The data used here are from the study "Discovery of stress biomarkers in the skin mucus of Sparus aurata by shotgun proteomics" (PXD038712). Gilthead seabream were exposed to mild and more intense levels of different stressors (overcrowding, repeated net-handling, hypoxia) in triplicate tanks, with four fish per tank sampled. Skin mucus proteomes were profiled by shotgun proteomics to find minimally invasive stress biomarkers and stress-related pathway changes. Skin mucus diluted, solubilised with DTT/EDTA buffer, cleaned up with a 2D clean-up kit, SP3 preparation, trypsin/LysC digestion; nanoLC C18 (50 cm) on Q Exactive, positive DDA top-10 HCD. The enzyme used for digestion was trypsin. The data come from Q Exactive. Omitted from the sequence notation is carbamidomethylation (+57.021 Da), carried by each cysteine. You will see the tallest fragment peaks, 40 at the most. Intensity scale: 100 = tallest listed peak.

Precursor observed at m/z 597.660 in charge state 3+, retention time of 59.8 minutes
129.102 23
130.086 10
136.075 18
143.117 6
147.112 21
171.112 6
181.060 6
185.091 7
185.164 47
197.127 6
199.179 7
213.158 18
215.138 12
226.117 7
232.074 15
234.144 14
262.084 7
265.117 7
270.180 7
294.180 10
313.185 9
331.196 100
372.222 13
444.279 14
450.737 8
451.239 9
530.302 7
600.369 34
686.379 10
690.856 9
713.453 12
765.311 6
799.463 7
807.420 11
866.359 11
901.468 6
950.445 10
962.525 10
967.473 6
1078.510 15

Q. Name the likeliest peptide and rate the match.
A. {"LVTPHGESEQIGVIPSK": "high, 99%"}

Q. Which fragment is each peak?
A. 129.102 y1-H2O, 130.086 y1-NH3, 143.117 int. IG-CO, 147.112 y1, 171.112 int. IG, 185.091 int. PS, 185.164 a2, 213.158 b2, 234.144 y2, 270.180 int. IGV, 313.185 y3-H2O, 331.196 y3, 444.279 y4, 530.302 b5-H2O, 600.369 y6, 690.856 y13++, 713.453 y7, 950.445 b9, 1078.510 b10